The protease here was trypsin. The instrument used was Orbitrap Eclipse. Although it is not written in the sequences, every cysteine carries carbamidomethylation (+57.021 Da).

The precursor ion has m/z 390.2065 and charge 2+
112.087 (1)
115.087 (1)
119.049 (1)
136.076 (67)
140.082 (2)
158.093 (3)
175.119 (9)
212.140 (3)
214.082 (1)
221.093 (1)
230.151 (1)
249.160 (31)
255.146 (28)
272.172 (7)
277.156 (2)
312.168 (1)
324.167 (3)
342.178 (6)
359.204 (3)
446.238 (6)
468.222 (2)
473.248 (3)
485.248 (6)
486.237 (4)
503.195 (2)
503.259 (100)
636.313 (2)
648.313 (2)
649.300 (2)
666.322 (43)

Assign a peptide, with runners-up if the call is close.
FVSSSPR
How sure: 95%

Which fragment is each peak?
  112.09 Imm-R-NH3
  158.09 y1-NH3
  175.12 y1
  255.15 y2-NH3
  272.17 y2
  342.18 y3-NH3
  359.20 y3
  446.24 y4